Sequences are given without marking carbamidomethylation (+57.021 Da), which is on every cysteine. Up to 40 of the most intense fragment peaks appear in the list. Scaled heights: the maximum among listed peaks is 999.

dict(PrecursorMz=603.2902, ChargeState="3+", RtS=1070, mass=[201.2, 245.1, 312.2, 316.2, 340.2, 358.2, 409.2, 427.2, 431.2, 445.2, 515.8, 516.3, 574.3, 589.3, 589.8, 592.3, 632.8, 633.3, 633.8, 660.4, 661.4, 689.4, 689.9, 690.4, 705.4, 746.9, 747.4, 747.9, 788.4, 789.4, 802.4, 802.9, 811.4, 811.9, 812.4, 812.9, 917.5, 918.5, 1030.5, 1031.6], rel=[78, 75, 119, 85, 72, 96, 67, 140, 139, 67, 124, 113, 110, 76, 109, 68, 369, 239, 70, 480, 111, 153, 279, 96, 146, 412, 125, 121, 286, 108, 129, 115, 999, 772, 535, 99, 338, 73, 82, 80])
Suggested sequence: SVEDLSFLEQGYQHR
Probability correct: 0.99
Modified residues: none | Chemical formula: C79H118N22O27 | Calculated mass: 1806.8537 Da | Precursor mass error: -2.7 ppm | Share of listed intensity explained: 54% | Bonds covered: 10 of 14 | Protein match: V-type proton ATPase subunit a, Golgi isoform (STV1, P37296) | Protein positions: 223-237 | Measured neutral mass: 1806.849 Da | Residues the ladder does not order: S1-V2, G11-Q13, H14-R15
Identified fragments: y2 = 312.2 | b3 = 316.2 | b4 = 431.2 | y8²⁺ = 515.8 | y14³⁺ or b10²⁺ = 574.3 | y9²⁺ = 589.3 | y10²⁺ = 632.8 | y5 = 660.4 | y5 iso1 = 661.4 | y11²⁺ = 689.4 | y12²⁺ = 746.9 | y6 = 788.4 | y6 iso1 = 789.4 | y13-H2O²⁺ = 802.4 | y13²⁺ = 811.4 | y7 = 917.5 | y7 iso1 = 918.5 | y8 = 1030.5

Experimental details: Material from Saccharomyces cerevisiae was analysed. Sample conditions: strain: BY4741; material: isolated vacuoles; genotype: vps35 deletion; time: stationary phase. Digestion was done with trypsin. Low-resolution MS/MS; allow 0.5 m/z on fragment masses.